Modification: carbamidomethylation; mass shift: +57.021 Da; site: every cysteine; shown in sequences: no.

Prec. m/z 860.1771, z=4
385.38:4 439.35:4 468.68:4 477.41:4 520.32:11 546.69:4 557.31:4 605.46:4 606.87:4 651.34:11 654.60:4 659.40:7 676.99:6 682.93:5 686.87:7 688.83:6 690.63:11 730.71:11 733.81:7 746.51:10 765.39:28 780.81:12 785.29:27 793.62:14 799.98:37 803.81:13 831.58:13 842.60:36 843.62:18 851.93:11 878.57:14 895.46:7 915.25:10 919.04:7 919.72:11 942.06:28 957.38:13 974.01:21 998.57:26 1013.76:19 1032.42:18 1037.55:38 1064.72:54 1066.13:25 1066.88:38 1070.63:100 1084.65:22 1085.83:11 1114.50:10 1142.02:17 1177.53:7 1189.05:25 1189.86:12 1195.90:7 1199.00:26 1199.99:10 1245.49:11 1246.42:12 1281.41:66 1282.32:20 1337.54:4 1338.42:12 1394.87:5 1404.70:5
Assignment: VMVADYQFDPLKNQITHIDFLAINMSEER
Conf.: probable, 90%
Modified residues: none
Chemical formula: C153H237N39O47S2
Calculated mass: 3436.6795 Da
Error: -0.1 ppm
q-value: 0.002
Precursor neutral mass: 3436.679 Da
Residues whose order the peaks leave open: V1-D19, S26-R29
Assignments: y4 (520.32), y5 (651.34), y6 (765.39), y7 (878.57), y10++ (605.46), b20++ (1189.05), b21++ (1245.49), b23++ (1337.54)

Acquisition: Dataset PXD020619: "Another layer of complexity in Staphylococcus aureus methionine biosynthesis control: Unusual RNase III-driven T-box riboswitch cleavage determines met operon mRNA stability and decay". Sampled organism(s): Staphylococcus aureus subsp. aureus str. Newman. Digestion protease: trypsin. Fragment tolerance: 0.5 m/z.